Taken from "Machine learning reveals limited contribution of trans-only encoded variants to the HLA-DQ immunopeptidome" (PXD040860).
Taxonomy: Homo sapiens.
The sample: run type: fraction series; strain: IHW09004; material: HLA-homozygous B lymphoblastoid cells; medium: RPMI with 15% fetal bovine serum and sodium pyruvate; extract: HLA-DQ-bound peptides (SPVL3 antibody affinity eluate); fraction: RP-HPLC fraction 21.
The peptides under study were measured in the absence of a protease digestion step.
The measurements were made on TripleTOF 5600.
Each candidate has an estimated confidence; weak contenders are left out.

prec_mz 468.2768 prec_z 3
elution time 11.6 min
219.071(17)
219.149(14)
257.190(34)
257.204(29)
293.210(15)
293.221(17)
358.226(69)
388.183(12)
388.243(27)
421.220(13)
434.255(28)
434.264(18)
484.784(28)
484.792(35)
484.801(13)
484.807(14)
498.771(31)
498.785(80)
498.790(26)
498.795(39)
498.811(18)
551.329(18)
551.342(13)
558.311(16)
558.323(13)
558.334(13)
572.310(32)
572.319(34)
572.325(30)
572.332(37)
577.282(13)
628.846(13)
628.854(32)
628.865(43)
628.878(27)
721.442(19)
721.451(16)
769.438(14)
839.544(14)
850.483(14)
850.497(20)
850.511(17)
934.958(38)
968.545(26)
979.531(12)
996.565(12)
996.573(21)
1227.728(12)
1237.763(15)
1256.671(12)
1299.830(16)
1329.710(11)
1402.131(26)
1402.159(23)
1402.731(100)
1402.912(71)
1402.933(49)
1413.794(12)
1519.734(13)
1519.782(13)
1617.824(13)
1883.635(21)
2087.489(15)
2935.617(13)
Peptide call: ARARIVAEEFLK
P(correct): 90%
PTMs: none | Elemental formula: C63H107N19O17 | Precursor error: -0.5 ppm | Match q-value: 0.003
Peak labels: 434.264 (b8^2+), 498.785 (b9^2+), 551.342 (b5-NH3), 572.319 (b10^2+), 721.451 (b7-NH3), 979.531 (b9-NH3), 996.565 (b9)